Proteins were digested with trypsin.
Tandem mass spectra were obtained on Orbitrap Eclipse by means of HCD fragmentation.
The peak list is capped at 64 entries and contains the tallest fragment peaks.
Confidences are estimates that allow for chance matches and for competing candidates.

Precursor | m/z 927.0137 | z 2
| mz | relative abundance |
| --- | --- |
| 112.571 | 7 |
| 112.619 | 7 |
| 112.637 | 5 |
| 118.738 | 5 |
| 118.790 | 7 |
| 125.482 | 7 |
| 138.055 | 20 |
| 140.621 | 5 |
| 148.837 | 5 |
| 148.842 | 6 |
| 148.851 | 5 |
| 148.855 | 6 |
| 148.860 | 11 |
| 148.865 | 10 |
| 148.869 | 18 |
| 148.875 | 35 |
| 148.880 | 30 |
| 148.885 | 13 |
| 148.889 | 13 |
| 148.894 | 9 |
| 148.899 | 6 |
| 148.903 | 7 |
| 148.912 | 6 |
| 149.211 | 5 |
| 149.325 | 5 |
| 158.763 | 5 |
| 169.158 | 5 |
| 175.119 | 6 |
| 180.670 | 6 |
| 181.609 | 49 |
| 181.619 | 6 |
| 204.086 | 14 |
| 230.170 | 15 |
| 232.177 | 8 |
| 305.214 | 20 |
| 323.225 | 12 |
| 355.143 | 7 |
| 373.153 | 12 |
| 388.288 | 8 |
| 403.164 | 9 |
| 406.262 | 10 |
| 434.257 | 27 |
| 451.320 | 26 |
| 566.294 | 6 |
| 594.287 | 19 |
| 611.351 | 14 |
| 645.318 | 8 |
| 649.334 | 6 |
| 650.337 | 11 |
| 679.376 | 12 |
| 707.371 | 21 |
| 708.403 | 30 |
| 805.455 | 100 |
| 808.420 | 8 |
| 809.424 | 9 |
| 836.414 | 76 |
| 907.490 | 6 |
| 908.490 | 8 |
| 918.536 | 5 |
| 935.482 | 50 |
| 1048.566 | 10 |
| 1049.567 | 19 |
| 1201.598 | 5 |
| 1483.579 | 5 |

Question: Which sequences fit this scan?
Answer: {"(+304.21)-EC(+57.02)LEVIPPC(+57.02)K(+304.21)": "almost certain"}

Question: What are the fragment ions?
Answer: 305.214 whole tag | 355.143 int. PPC(+57.02) | 403.164 int. C(+57.02)LE | 406.262 a1 | 434.257 b1 | 451.320 y1 | 566.294 a2 | 594.287 b2 | 611.351 y2 | 679.376 a3 | 707.371 b3 | 708.403 y3 | 805.455 y4 | 808.420 a4 | 836.414 b4 | 907.490 a5 | 918.536 y5 | 935.482 b5 | 1048.566 b6

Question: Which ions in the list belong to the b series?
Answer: b1, b2, b3, b4, b5 and b6.

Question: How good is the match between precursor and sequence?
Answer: A theoretical m/z of 927.0115 puts the error at +2.4 ppm.

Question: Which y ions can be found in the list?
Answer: y1, y2, y3, y4 and y5.

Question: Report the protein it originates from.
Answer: Guanine nucleotide exchange factor VAV2 (VAV2, P52735), residues 564 to 573.